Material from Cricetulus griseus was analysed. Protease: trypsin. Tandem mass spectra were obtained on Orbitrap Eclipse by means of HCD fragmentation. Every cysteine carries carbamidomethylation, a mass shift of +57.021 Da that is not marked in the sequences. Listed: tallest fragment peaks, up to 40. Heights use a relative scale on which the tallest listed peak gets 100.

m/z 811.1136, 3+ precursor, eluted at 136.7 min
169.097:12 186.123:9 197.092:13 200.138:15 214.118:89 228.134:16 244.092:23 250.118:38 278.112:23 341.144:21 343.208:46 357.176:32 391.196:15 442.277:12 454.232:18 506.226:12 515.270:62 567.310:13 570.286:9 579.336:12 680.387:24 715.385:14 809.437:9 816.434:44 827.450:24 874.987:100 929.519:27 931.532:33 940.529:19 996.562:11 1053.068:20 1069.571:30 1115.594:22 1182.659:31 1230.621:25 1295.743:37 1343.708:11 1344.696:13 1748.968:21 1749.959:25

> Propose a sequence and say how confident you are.
VNINELPENILLELFTHVPAR
Match probability: 0.99

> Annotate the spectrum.
169.097 int PA | 186.123 a2 | 197.092 b2-NH3 | 200.138 int NI-CO | 214.118 b2 | 228.134 int NI | 244.092 int NE | 341.144 int PEN | 343.208 y3 | 357.176 int INE | 442.277 y4 | 567.310 int PENIL | 570.286 b5 | 579.336 y5 | 680.387 y6 | 809.437 y7-H2O | 827.450 y7 | 874.987 y15++ | 931.532 y16++ | 940.529 y8 | 1053.068 y18++ | 1069.571 y9 | 1182.659 y10 | 1295.743 y11 | 1748.968 y15 | 1749.959 y15 M+1
Probably co-isolated: NYLDWLTSIPWGR (2+), giving 278.112 b2 | 391.196 b3 | 506.226 b4 | 515.270 y4 | 715.385 y6 | 816.434 y7 | 929.519 y8 | 1115.594 y9 | 1230.621 y10 | 1343.708 y11